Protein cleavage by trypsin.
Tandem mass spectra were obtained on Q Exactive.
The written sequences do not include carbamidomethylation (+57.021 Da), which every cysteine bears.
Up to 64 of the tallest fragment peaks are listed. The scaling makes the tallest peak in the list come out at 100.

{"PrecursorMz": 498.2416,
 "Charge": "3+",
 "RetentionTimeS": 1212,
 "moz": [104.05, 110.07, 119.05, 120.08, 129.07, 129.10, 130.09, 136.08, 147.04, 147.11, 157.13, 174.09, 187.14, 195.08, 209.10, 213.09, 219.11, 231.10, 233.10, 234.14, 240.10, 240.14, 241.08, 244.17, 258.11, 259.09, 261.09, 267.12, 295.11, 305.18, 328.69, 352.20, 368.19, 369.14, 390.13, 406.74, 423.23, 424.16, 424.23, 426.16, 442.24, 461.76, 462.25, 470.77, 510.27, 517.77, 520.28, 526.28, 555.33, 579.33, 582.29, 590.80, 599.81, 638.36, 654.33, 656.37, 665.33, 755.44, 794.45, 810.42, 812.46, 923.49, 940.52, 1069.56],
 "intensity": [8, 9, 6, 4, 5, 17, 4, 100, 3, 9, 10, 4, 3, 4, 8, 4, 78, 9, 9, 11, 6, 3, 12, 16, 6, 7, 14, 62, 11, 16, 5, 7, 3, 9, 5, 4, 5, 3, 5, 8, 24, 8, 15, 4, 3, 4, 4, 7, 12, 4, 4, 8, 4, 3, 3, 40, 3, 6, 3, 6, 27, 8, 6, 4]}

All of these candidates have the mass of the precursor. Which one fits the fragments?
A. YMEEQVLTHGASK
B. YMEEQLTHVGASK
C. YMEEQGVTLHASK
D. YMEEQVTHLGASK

Answer C: YMEEQGVTLHASK.

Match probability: 99%
Identified fragments: immonium M at 104.05 | immonium H at 110.07 | y1-H2O at 129.10 | y1-NH3 at 130.09 | immonium Y at 136.08 | y1 at 147.11 | int(HA) at 209.10 | int(EE-CO) at 231.10 | int(ME-CO) at 233.10 | y2 at 234.14 | int(EQ-H2O) at 240.10 | int(EE-H2O) at 241.08 | int(EQ) at 258.11 | int(EE) at 259.09 | int(ME) at 261.09 | a2 at 267.12 | b2 at 295.11 | y3 at 305.18 | y6++ at 328.69 | int(TLH) at 352.20 | int(MEE) at 390.13 | y8++ at 406.74 | int(TLHA) at 423.23 | b3 at 424.16 | y4-H2O at 424.23 | y4 at 442.24 | y9-H2O++ at 461.76 | y9-NH3++ at 462.25 | y9++ at 470.77 | y10-H2O++ at 526.28 | y5 at 555.33 | y11-H2O++ at 590.80 | y11++ at 599.81 | y6-H2O at 638.36 | y6 at 656.37 | y12++ at 665.33 | y7 at 755.44 | y8-H2O at 794.45 | y8 at 812.46 | y9-NH3 at 923.49 | y9 at 940.52 | y10 at 1069.56